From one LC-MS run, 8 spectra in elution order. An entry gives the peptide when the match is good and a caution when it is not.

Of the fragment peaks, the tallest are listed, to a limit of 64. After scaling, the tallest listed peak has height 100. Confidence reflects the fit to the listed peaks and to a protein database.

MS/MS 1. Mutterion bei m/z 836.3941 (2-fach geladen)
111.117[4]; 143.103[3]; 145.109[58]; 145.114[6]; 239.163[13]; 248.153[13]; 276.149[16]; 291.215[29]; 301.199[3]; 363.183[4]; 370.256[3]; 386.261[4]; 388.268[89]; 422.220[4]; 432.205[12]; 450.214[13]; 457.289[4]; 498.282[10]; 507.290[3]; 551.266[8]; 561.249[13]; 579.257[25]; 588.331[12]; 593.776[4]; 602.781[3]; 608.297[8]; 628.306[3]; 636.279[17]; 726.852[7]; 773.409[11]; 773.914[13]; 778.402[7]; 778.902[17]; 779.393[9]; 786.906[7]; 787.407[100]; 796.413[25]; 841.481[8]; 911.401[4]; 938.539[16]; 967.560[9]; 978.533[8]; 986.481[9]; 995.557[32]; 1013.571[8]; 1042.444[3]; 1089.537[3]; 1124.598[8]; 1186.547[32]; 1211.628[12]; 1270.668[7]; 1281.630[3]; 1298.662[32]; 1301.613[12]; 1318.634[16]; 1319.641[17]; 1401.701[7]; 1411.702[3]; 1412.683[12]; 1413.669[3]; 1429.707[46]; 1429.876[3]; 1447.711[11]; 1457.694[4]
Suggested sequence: (+144.10)-MSSEGPPRMS(+79.97)PK(+144.10) (prob. 99%)
Calculated mass: 1670.7765 Da
From protein: Ataxin-2 (Atxn2, O70305)
Position in protein: 584-595
Peak identities:
* 145.11 = tag ion
* 248.15 = a1
* 276.15 = b1
* 291.22 = y1
* 363.18 = b2
* 370.26 = y2-H2O
* 388.27 = y2
* 422.22 = a3
* 432.21 = b3-H2O
* 450.21 = b3
* 457.29 = y3-H3PO4
* 498.28 = y8-H3PO4++
* 551.27 = a4
* 561.25 = b4-H2O
* 579.26 = b4
* 588.33 = y4-H3PO4
* 593.78 = b10-H3PO4++
* 602.78 = y9-H2O++
* 636.28 = b5
* 787.41 = precursor-H3PO4++
* 841.48 = y6-H3PO4
* 938.54 = y7-H3PO4
* 986.48 = b8
* 995.56 = y8-H3PO4
* 1124.60 = y9-H3PO4
* 1186.55 = b10-H3PO4
* 1211.63 = y10-H3PO4
* 1298.66 = y11-H3PO4

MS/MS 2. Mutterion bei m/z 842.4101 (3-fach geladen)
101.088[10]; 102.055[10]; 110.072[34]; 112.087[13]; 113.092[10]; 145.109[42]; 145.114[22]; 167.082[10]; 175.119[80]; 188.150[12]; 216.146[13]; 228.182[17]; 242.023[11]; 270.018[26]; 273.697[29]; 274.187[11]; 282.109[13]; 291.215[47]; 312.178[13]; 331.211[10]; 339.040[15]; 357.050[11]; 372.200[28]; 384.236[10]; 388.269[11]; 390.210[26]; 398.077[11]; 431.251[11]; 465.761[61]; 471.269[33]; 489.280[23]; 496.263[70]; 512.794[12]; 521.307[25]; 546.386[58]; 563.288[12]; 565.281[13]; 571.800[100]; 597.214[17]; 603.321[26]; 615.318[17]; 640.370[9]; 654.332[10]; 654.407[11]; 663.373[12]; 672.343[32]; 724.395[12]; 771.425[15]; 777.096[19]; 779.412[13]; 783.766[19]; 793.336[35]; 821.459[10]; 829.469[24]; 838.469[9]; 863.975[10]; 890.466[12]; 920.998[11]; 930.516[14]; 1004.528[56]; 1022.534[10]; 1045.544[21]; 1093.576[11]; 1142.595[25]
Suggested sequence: (+144.10)-ASSVNS(+79.97)PLGNK(+144.10)PQTLS(+79.97)PSHR (prob. 98%)
Calculated mass: 2524.2080 Da
From protein: Zinc finger C2HC domain-containing protein 1A (Zc2hc1a, Q8BJH1)
Position in protein: 207-226
Peak identities:
* 110.07 = Imm-H
* 112.09 = Imm-R-NH3
* 145.11 = tag ion
* 175.12 = y1
* 188.15 = a1
* 216.15 = b1
* 312.18 = y2
* 372.20 = b3-H2O
* 390.21 = b3
* 471.27 = b4-H2O
* 489.28 = b4
* 496.26 = y4
* 565.28 = y5-H3PO4
* 603.32 = b5
* 654.41 = internal PLGNK(+144.10)
* 663.37 = b11-H3PO4++
* 672.34 = b6-H3PO4
* 724.40 = y12-H3PO4++
* 779.41 = y7-H3PO4
* 829.47 = y14-H3PO4++
* 1004.53 = y9-H3PO4

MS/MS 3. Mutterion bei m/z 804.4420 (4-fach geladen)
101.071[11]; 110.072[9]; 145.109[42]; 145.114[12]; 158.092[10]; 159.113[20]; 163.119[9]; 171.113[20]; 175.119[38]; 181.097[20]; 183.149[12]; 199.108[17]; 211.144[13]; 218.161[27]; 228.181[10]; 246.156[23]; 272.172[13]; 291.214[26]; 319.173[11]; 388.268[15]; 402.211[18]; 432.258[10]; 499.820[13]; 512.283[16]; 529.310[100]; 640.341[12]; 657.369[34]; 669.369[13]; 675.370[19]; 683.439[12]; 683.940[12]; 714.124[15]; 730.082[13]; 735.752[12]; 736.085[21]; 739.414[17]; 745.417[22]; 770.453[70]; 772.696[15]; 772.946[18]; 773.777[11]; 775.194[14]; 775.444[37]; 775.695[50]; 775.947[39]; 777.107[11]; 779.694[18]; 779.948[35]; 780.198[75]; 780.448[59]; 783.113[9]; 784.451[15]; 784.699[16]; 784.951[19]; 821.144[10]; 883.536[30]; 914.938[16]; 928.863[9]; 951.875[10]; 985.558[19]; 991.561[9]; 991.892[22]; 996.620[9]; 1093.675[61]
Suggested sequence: (+144.10)-TSS(+79.97)SETEEK(+144.10)K(+144.10)TEK(+144.10)PLILQPLGSR (prob. 60%); else (+144.10)-TSSS(+79.97)ETEEK(+144.10)K(+144.10)TEK(+144.10)PLILQPLGSR (prob. 20%); else (+144.10)-TS(+79.97)SSETEEK(+144.10)K(+144.10)TEK(+144.10)PLILQPLGSR (prob. 10%); else (+144.10)-TSSSET(+79.97)EEK(+144.10)K(+144.10)TEK(+144.10)PLILQPLGSR (prob. 10%)
The fragments leave the site open.
From protein: CD2-associated protein (Cd2ap, Q9JLQ0)
Position in protein: 231-253
Peak identities under the best match:
* 101.07 = Imm-Q
* 145.11 = tag ion
* 158.09 = y1-NH3
* 175.12 = y1
* 218.16 = a1
* 246.16 = b1
* 319.17 = y3
* 402.21 = b3-H3PO4
* 432.26 = y4
* 512.28 = y5-NH3
* 529.31 = y5
* 640.34 = y6-NH3
* 657.37 = y6
* 683.44 = y11++
* 683.94 = y11++ M+1
* 714.12 = y15+++
* 770.45 = y7
* 779.95 = precursor-H3PO4++++
* 780.20 = precursor-H3PO4++++ M+1
* 780.45 = precursor-H3PO4++++ M+2
* 883.54 = y8
* 996.62 = y9
* 1093.68 = y10

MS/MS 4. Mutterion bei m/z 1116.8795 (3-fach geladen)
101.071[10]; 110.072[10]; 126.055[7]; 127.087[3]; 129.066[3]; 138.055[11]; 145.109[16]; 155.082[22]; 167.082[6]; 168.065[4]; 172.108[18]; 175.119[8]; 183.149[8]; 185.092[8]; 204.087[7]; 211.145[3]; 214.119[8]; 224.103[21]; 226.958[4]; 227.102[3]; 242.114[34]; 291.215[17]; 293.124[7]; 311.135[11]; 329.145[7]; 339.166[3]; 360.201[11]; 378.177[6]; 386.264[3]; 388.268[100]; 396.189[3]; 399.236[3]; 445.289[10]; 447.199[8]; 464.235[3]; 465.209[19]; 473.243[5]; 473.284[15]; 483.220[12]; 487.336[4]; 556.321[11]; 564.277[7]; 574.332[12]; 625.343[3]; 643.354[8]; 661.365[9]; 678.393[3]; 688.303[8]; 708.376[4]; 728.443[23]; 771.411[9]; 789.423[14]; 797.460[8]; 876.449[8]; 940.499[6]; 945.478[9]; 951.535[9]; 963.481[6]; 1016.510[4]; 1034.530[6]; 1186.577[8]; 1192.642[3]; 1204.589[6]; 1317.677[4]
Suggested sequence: (+144.10)-TNLTSQSSATSLPGSPGSPGSPGSPGS(+79.97)PGSVPK(+144.10) (prob. 85%)
Calculated mass: 3347.6126 Da
From protein: Serine/threonine-protein phosphatase 4 regulatory subunit 3A (Ppp4r3a, Q6P2K6)
Position in protein: 741-773
Peak identities:
* 101.07 = Imm-Q
* 127.09 = internal PG-CO
* 145.11 = tag ion
* 155.08 = internal PG
* 167.08 = internal SP-H2O
* 183.15 = internal LP-CO
* 185.09 = internal SP
* 211.15 = internal LP
* 224.10 = internal PGS-H2O
* 242.11 = internal PGS
* 291.22 = y1
* 329.15 = internal SPGS
* 339.17 = internal PGSP
* 360.20 = b2
* 388.27 = y2
* 396.19 = internal PGSPG
* 399.24 = y7-H3PO4++
* 445.29 = a3
* 473.28 = b3
* 483.22 = internal PGSPGS
* 487.34 = y3
* 556.32 = b4-H2O
* 574.33 = b4
* 643.35 = b5-H2O
* 661.37 = b5
* 728.44 = y6
* 771.41 = b6-H2O
* 789.42 = b6
* 797.46 = y7-H3PO4
* 876.45 = b7
* 945.48 = b8-H2O
* 951.54 = y9-H3PO4
* 963.48 = b8
* 1016.51 = b9-H2O
* 1034.53 = b9
* 1192.64 = y12-H3PO4
* 1204.59 = b11-H2O
* 1317.68 = b12-H2O

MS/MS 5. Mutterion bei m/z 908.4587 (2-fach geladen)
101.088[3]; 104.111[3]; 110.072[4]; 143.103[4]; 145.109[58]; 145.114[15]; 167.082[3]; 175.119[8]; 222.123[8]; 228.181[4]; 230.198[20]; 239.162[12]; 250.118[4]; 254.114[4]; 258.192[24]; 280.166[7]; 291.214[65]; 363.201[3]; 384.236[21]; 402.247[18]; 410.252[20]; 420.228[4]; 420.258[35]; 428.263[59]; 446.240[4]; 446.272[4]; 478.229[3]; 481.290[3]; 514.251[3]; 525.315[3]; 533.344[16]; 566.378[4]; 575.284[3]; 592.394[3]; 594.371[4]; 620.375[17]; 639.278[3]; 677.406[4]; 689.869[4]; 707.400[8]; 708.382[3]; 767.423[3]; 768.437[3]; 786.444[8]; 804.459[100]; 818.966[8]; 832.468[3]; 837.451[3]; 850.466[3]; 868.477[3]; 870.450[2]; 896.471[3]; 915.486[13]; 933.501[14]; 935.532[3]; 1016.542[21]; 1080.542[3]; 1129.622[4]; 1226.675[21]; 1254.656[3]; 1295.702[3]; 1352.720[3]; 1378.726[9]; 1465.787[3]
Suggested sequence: (+144.10)-ITS(+79.97)PLM(+15.99)EPSSIEK(+144.10) (prob. 95%); else (+144.10)-IT(+79.97)SPLM(+15.99)EPSSIEK(+144.10) (prob. 5%)
The fragments leave the site open.
Calculated mass: 1814.8981 Da
From protein: Proteasome subunit alpha type-5 (Psma5, Q9Z2U1)
Position in protein: 54-66
Peak identities under the best match:
* 145.11 = tag ion
* 230.20 = a1
* 258.19 = b1
* 291.21 = y1
* 402.25 = y2-H2O
* 420.26 = y2
* 428.26 = b3-H3PO4
* 514.25 = internal PSSIE
* 525.32 = b4-H3PO4
* 533.34 = y3
* 620.38 = y4
* 707.40 = y5
* 786.44 = y6-H2O
* 804.46 = y6
* 915.49 = y7-H2O
* 933.50 = y7
* 1016.54 = y8-CH4SO
* 1080.54 = y8
* 1129.62 = y9-CH4SO
* 1226.68 = y10-CH4SO

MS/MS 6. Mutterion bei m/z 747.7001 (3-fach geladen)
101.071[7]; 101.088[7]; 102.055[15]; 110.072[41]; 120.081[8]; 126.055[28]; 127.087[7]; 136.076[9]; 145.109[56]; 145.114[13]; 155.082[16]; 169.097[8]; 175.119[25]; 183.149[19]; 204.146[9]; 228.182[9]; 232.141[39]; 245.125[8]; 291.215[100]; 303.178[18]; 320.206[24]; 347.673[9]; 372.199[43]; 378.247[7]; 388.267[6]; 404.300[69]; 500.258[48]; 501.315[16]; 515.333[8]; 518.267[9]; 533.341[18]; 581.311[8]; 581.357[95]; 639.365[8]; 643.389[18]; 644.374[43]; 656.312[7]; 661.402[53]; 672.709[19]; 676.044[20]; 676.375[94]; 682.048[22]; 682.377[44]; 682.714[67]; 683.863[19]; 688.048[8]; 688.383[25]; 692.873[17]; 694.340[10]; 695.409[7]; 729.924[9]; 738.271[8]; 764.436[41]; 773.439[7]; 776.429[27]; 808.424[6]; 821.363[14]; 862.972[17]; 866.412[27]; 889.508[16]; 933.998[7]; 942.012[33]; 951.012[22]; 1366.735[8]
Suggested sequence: (+144.10)-SAS(+79.97)QSS(+79.97)LDK(+144.10)LDQELK(+144.10) (prob. 70%); else (+144.10)-SASQS(+79.97)S(+79.97)LDK(+144.10)LDQELK(+144.10) (prob. 20%); else (+144.10)-SAS(+79.97)QS(+79.97)SLDK(+144.10)LDQELK(+144.10) (prob. 5%)
The fragments leave the site open.
From protein: C-Jun-amino-terminal kinase-interacting protein 4 (Spag9, Q58A65)
Position in protein: 728-742
Peak identities under the best match:
* 101.07 = Imm-Q
* 102.06 = Imm-E
* 145.11 = tag ion
* 204.15 = a1
* 232.14 = b1
* 291.22 = y1
* 303.18 = b2
* 372.20 = b3-H3PO4
* 404.30 = y2
* 500.26 = b4-H3PO4
* 501.32 = internal LDK(+144.10)
* 515.33 = y3-H2O
* 533.34 = y3
* 581.36 = y7++
* 643.39 = y4-H2O
* 644.37 = y4-NH3
* 661.40 = y4
* 695.41 = y9++
* 729.92 = y10-H3PO4++
* 773.44 = y11-H3PO4++
* 776.43 = y5
* 889.51 = y6

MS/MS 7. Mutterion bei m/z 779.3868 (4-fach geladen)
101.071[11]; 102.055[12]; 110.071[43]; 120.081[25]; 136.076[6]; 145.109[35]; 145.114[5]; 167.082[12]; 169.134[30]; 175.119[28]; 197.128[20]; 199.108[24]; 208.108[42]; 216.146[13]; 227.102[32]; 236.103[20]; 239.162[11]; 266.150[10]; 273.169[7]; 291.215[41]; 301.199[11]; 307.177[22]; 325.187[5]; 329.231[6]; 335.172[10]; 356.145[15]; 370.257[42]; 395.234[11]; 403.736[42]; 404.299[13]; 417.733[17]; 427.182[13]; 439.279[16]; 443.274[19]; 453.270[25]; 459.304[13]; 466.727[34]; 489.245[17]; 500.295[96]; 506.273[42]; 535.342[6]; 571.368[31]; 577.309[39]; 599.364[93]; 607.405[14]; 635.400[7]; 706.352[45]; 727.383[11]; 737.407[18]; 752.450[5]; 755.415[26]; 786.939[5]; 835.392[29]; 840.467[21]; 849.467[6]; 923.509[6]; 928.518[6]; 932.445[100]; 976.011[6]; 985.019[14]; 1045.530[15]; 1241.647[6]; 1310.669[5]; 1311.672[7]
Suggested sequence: (+144.10)-ALNGVSS(+79.97)PVSSNPK(+144.10)S(+79.97)PVLPEEAPFSR (prob. 65%); else (+144.10)-ALNGVS(+79.97)SPVSSNPK(+144.10)S(+79.97)PVLPEEAPFSR (prob. 10%); else (+144.10)-ALNGVSS(+79.97)PVS(+79.97)SNPK(+144.10)SPVLPEEAPFSR (prob. 10%); else (+144.10)-ALNGVSS(+79.97)PVSS(+79.97)NPK(+144.10)SPVLPEEAPFSR (prob. 5%)
The fragments leave the site open.
From protein: Protein phosphatase 1 regulatory subunit 12C (Ppp1r12c, Q3UMT1)
Position in protein: 397-422
Peak identities under the best match:
* 102.06 = Imm-E
* 120.08 = Imm-F
* 145.11 = tag ion
* 169.13 = internal PV-CO
* 175.12 = y1
* 197.13 = internal PV
* 199.11 = internal PE-CO
* 216.15 = b1
* 227.10 = internal PE
* 329.23 = b2
* 356.15 = internal PEE
* 370.26 = internal PK(+144.10)
* 427.18 = internal PEEA
* 443.27 = b3
* 466.73 = y8++
* 489.25 = y4-NH3
* 500.30 = b4
* 506.27 = y4
* 571.37 = a5
* 577.31 = y5
* 599.36 = b5
* 706.35 = y6
* 755.42 = b7-H3PO4
* 835.39 = y7
* 840.47 = y14-H3PO4++
* 932.45 = y8
* 1045.53 = y9
* 1241.65 = y11
* 1310.67 = y12-H3PO4
* 1311.67 = y12-H3PO4 M+1

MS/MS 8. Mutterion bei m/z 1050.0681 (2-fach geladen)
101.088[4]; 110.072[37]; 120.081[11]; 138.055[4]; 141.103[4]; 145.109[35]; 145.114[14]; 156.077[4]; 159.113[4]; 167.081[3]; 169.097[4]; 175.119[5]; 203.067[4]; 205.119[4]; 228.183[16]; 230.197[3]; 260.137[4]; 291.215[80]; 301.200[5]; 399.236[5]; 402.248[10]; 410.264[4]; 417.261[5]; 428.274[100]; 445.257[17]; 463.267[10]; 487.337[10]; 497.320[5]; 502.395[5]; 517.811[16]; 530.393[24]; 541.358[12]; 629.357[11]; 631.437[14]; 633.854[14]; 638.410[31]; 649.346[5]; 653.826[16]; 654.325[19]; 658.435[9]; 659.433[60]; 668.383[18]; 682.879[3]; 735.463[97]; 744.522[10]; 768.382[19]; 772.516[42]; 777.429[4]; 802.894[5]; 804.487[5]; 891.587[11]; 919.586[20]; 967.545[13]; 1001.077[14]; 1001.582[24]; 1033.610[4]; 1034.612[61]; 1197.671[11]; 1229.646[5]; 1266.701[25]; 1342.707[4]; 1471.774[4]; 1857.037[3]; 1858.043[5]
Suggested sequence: (+144.10)-LK(+144.10)ELFDYS(+79.97)PPLHK(+144.10) (prob. 99%)
Calculated mass: 2098.1229 Da
From protein: Bcl-2-associated transcription factor 1 (Bclaf1, Q8K019)
Position in protein: 503-515
Peak identities:
* 110.07 = Imm-H
* 120.08 = Imm-F
* 145.11 = tag ion
* 230.20 = a1
* 291.22 = y1
* 402.25 = internal K(+144.10)E
* 410.26 = y2-H2O
* 428.27 = y2
* 445.26 = internal PPLH
* 502.40 = a2
* 517.81 = b6++
* 530.39 = b2
* 541.36 = y3
* 631.44 = a3
* 633.85 = b8-H3PO4++
* 638.41 = y4
* 659.43 = b3
* 735.46 = y5
* 744.52 = a4
* 772.52 = b4
* 804.49 = y6-H3PO4
* 891.59 = a5
* 919.59 = b5
* 967.55 = y7-H3PO4
* 1001.08 = precursor-H3PO4++
* 1001.58 = precursor-H3PO4++ M+1
* 1034.61 = b6
* 1197.67 = b7
* 1229.65 = y9-H3PO4
* 1266.70 = b8-H3PO4
* 1471.77 = y11-H3PO4

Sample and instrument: Taxonomy: Mus musculus. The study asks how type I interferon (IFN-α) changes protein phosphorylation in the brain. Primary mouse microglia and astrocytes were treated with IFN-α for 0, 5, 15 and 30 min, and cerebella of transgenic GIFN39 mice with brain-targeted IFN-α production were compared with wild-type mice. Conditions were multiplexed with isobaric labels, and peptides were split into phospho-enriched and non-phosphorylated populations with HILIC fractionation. Sample conditions: material: primary astrocytes; extract: singly phosphorylated peptides; fraction: 2. The protease here was trypsin. For these measurements the instrument was Q Exactive.